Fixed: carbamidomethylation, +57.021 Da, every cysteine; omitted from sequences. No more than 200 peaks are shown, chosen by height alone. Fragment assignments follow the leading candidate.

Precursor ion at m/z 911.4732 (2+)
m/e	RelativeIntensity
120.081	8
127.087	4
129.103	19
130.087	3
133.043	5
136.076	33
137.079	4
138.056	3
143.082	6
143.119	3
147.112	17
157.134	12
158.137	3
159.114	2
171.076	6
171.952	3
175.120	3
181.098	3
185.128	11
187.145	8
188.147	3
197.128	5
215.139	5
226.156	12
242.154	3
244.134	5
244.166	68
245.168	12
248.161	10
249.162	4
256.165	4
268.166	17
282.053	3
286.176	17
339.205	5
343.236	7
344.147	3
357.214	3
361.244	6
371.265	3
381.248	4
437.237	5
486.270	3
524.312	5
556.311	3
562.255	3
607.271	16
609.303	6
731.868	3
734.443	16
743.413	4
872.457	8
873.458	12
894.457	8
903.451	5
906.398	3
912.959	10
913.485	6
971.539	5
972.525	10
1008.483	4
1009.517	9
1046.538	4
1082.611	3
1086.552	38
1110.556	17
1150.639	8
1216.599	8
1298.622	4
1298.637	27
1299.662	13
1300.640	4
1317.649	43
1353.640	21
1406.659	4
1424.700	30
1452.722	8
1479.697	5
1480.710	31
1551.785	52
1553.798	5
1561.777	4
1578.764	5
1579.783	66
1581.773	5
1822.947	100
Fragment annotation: {"147.11": "y1", "248.16": "y2", "361.24": "y3", "524.31": "y4", "734.44": "y6", "1110.56": "y9", "185.13": "b2", "286.18": "b3", "1298.64": "b12", "129.10": "y1-H2O", "130.09": "y1-NH3", "343.24": "y3-H2O", "1406.66": "y12-NH3", "268.17": "b3-H2O", "381.25": "b4-H2O", "157.13": "a2", "133.04": "imm C(cam)", "136.08": "imm Y", "137.08": "imm Y isotope", "158.14": "a2 isotope", "249.16": "y2 isotope"}
Peptide call: AITIANQTN(deam)CPLYITK
Confidence: 99%
Elemental formula: C80H132N20O26S | Backbone bonds with an ion: 8 of 15 | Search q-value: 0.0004 | From protein: Dihydropyrimidinase-related protein 2 (DPYSL2, Q16555) | Species: Homo sapiens | Precursor neutral mass: 1820.932 Da

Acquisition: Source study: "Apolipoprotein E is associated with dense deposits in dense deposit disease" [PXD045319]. In terms of species, the sample is from Homo sapiens. The study compares the glomerular proteome of two forms of C3 glomerulopathy, dense deposit disease and C3 glomerulonephritis, to explain why deposits appear dense only in dense deposit disease. Glomeruli were laser-microdissected from kidney biopsies of patient cases and controls and analysed by label-free LC-MS/MS. The sample: material: laser-microdissected glomeruli (FFPE kidney biopsy). Enzyme used for proteolysis: trypsin.